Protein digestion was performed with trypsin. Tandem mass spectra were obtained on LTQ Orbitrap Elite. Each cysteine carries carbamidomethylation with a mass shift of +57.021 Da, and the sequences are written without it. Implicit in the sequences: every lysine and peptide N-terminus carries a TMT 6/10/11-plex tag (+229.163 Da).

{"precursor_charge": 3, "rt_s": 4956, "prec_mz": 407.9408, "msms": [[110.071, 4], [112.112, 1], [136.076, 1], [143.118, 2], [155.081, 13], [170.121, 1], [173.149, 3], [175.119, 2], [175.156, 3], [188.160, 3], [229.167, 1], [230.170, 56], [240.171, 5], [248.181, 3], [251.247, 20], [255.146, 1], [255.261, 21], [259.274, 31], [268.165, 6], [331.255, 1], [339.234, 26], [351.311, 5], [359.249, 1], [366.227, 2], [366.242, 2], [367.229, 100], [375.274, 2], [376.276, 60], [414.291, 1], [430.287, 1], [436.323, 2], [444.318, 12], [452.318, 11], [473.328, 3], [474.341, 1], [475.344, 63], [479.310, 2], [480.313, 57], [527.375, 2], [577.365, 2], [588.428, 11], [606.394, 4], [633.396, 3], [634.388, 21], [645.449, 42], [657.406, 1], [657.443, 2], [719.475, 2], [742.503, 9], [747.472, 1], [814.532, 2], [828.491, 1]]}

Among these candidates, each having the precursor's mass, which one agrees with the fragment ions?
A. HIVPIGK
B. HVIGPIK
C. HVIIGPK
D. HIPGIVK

(D)

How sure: 0.99
Identified fragments:
y1	376.276
y2	475.344
y3	588.428
y4	645.449
y5	742.503
b1	367.229
b2	480.313
b3	577.365
b4	634.388
b5	747.472
y1-NH3	359.249
a1	339.234
a2	452.318
a4	606.394
a5	719.475
internal PG	155.081
internal IPG	268.165
imm. H	110.071
cleaved tag	230.170